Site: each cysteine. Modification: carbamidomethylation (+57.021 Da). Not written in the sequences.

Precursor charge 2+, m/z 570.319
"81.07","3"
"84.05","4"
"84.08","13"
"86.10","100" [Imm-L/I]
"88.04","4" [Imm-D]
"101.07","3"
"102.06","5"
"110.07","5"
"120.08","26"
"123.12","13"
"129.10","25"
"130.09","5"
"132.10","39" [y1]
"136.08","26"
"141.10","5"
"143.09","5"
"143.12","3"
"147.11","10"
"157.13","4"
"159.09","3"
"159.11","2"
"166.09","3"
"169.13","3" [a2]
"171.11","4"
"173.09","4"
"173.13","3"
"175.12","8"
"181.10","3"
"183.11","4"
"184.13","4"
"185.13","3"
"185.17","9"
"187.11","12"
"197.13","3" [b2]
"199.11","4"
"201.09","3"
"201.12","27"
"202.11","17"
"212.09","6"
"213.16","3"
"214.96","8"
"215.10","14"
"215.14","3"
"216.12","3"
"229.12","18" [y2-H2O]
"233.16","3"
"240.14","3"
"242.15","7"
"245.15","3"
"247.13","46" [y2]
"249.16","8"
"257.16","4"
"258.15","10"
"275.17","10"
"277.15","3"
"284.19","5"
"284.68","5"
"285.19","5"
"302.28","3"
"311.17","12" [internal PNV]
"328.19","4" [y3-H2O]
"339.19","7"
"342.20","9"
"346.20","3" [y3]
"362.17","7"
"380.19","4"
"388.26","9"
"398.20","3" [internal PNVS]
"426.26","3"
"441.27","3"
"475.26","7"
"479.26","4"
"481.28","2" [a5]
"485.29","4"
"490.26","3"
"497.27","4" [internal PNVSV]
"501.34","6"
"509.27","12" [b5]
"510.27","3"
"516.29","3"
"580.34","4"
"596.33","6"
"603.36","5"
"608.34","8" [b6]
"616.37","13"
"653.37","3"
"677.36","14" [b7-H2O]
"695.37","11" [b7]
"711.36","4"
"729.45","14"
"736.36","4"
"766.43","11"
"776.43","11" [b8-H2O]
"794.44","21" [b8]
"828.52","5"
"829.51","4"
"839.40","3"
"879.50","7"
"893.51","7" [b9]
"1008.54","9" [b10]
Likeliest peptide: VPTPNVSVVDL
Confidence in the match: 99%
Modified residues: none | Molecular formula: C51H86N12O17 | Monoisotopic mass: 1138.6234 Da | Intensity explained: 39% | Backbone bonds with an ion: 7 of 10 | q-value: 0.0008 | From protein: Glyceraldehyde-3-phosphate dehydrogenase (GAP, D7FSU9) | Residues: 277-287 | Neutral mass: 1138.623 Da | Order not fixed by the main ion series: V1-P2, T3-N5

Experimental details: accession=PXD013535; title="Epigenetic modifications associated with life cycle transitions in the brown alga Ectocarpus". Material from Ectocarpus siliculosus was analysed. Sample conditions: strain: Ec32; material: histones from isolated nuclei; extract: acid-extracted histones, SDS-PAGE gel band, protease digest. Digestion enzyme: trypsin. Acquired on Q Exactive HF-X with HCD.